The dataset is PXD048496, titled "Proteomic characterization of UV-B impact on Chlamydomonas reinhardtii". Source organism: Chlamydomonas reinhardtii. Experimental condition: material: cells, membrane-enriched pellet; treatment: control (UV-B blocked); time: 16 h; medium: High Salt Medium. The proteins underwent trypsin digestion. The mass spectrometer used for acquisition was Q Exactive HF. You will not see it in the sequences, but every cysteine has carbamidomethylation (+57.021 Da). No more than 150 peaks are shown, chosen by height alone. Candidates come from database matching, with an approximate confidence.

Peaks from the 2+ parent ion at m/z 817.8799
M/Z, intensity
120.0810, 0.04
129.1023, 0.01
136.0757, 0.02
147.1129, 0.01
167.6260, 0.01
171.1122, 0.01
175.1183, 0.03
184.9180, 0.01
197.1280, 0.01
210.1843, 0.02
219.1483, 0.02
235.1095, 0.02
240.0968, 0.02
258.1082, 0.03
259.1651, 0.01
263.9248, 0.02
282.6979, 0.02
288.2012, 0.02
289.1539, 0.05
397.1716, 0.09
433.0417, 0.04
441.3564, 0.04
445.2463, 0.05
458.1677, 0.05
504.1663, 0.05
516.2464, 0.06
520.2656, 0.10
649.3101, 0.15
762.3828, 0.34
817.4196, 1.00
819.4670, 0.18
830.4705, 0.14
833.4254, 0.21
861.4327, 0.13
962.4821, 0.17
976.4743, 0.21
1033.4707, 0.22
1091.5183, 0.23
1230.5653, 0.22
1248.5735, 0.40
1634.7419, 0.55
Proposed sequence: [Gln->pyro-Glu]-QLGDFEEALEGCKR
Confidence: 99%
Modifications: cyclisation to pyroglutamate on the N-terminus
Precursor mass error: +2.8 ppm
Cleavages seen: 8 of 13
Species: Chlamydomonas reinhardtii
Ions assigned:
1634.7419 p
762.3828 y6
1091.5183 y9
833.4254 y7
962.4821 y8
649.3101 y5
520.2656 y4
397.1716 b4
120.0810 imm(F)
175.1183 y1
197.1280 a2